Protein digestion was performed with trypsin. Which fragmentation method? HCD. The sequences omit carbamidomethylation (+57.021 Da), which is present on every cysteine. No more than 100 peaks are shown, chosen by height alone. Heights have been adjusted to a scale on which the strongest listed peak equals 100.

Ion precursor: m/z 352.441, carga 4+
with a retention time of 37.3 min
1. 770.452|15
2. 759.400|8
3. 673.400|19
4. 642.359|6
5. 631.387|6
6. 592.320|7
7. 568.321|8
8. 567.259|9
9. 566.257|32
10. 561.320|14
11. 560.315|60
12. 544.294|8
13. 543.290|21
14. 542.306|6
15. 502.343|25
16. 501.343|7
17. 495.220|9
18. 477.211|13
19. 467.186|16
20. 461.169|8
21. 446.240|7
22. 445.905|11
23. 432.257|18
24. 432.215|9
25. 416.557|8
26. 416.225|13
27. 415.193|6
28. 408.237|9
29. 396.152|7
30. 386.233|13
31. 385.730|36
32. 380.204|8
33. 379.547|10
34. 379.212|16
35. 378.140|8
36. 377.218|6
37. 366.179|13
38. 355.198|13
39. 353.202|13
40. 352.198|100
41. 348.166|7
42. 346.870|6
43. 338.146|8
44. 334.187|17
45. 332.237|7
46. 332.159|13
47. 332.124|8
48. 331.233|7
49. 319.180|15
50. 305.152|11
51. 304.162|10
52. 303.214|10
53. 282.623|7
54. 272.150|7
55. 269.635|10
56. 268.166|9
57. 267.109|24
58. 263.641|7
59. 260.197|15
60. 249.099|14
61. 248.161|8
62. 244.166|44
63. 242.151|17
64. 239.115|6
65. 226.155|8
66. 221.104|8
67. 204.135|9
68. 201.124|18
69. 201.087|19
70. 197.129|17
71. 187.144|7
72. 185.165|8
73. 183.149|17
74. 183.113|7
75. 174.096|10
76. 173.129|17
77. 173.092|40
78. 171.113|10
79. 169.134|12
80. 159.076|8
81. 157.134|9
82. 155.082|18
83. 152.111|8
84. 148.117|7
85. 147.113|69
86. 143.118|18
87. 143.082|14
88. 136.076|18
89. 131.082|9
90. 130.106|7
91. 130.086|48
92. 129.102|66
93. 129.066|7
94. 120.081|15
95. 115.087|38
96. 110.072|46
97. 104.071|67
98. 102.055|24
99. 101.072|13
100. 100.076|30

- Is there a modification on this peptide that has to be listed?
  No, none to report.

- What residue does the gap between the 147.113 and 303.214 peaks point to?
  A gap of 156.101 fits arginine (R), residue mass 156.101.

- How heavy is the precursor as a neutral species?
  1405.735 Da, obtained as 4 × (m/z − 1.00728).

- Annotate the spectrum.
  101.072 (immonium Q); 102.055 (immonium E); 110.072 (immonium H); 115.087 (a2); 129.102 (y1-H2O); 130.086 (y1-NH3); 130.106 (y1-H2O M+1); 143.082 (b2); 147.113 (y1); 148.117 (y1 M+1); 152.111 (y2++); 272.150 (y4-NH3++); 303.214 (y2); 338.146 (internal AEH); 348.166 (internal HEV-H2O); 366.179 (internal HEV); 377.218 (y6-NH3++); 378.140 (internal EHE-H2O); 379.212 (y9+++); 379.547 (y9+++ M+1); 385.730 (y6++); 386.233 (y6++ M+1); 396.152 (internal EHE); 432.257 (y3); 445.905 (y11+++); 446.240 (y11+++ M+1); 467.186 (internal AEHE); 495.220 (internal EHEV); 542.306 (y4-H2O); 543.290 (y4-NH3); 544.294 (y4-NH3 M+1); 560.315 (y4); 561.320 (y4 M+1); 673.400 (y5); 770.452 (y6)

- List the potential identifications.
  AAEHEVPLQERK (99%)